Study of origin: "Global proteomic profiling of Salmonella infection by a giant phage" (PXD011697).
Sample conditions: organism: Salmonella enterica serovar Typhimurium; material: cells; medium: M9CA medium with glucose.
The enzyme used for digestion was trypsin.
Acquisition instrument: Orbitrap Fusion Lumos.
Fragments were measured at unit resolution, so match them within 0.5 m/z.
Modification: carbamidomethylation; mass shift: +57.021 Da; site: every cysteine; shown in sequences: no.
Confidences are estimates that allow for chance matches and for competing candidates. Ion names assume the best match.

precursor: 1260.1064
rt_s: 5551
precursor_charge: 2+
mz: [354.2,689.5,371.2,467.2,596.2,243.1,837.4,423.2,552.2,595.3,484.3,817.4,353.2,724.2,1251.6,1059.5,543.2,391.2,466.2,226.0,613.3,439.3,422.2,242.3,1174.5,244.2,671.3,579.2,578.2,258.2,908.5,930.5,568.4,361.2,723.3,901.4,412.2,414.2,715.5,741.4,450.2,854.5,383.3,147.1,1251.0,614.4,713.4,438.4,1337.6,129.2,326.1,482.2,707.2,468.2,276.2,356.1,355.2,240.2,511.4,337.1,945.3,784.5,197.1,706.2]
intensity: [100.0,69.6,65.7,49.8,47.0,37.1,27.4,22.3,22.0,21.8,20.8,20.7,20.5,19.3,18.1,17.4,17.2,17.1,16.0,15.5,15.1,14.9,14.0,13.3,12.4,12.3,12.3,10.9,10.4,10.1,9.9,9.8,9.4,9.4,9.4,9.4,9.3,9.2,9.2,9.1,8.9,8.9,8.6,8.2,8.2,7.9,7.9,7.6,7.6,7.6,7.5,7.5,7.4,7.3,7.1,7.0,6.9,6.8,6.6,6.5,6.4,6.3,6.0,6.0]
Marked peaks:
y1: 147.1
y2: 276.2
y3: 423.2
y4: 552.2
y5: 689.5
y6: 817.4
y7: 930.5
y8: 1059.5
y9: 1174.5
y10: 1337.6
b2: 243.1
b3: 371.2
b4: 484.3
b5: 613.3
b6: 741.4
b7: 854.5
y1-H2O: 129.2
y2-H2O: 258.2
y5-H2O: 671.3
b2-NH3: 226.0
b3-H2O: 353.2
b3-NH3: 354.2
b4-H2O: 466.2
b4-NH3: 467.2
b5-H2O: 595.3
b5-NH3: 596.2
b6-H2O: 723.3
b6-NH3: 724.2
b7-NH3: 837.4
b8-NH3: 908.5
a6: 713.4
prec-H2O++: 1251.0
b3-NH3 isotope: 355.2
b4-NH3 isotope: 468.2
b5 isotope: 614.4
Peptide: QNQLEQLAEQYDELKHEFEK
Conf.: 99%
Could also be: none
Mods: none
Calculated mass: 2518.1976 Da
Precursor error: +0.3 ppm
Share of listed intensity explained: 73%
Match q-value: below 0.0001